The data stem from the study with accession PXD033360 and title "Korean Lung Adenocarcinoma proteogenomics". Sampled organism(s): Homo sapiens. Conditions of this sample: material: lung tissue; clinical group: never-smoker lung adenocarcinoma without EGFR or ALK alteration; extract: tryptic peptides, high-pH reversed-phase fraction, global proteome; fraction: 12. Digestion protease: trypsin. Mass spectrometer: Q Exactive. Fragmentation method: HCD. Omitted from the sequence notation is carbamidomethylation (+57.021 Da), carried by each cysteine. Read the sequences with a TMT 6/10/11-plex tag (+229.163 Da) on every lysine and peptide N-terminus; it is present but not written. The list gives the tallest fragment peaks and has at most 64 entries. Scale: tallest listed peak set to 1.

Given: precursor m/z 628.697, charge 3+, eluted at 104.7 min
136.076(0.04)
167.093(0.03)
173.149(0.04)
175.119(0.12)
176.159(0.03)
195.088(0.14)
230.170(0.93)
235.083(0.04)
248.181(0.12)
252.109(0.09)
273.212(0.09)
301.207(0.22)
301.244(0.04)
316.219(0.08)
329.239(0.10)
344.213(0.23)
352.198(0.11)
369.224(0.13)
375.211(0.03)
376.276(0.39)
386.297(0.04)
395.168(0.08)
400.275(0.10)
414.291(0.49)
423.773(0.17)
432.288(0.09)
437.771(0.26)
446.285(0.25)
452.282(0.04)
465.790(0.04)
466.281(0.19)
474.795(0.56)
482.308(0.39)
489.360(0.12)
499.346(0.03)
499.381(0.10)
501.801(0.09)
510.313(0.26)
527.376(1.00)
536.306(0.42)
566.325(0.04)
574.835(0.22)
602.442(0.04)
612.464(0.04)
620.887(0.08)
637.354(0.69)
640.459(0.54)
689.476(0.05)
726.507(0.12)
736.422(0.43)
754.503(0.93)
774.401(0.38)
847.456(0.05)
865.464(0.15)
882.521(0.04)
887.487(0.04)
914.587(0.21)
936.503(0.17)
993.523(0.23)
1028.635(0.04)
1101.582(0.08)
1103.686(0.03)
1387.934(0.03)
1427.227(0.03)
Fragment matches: 376.276 (y1 +K), 536.306 (y2 +C), 637.354 (y3 +T), 736.422 (y4 +V), 865.464 (y5 +E), 936.503 (y6 +A), 993.523 (y7 +G), 301.207 (b1 +A), 414.291 (b2 +L), 527.376 (b3 +L), 640.459 (b4 +I), 754.503 (b5 +N), 446.285 (b6^2+ +H), 474.795 (b7^2+ +G), 510.313 (b8^2+ +A), 574.835 (b9^2+ +E), 847.456 (y5-18), 437.771 (b6-17^2+), 465.790 (b7-18^2+), 466.281 (b7-17^2+), 501.801 (b8-17^2+), 566.325 (b9-17^2+), 273.212 (a1), 386.297 (a2), 499.381 (a3), 612.464 (a4), 726.507 (a5), 167.093 (int. HG-28), 195.088 (int. HG), 252.109 (int. NH), 395.168 (int. HGAE), 230.170 (tag ion)
Interpretation: ALLINHGAEVTCK
Probability correct: 0.99
Modifications: only the fixed ones; Formula: C77[13C]8H144N20[15N]2O23S; Matched intensity: 75%; Backbone bonds with an ion: 12 of 12; Order taken from the database: none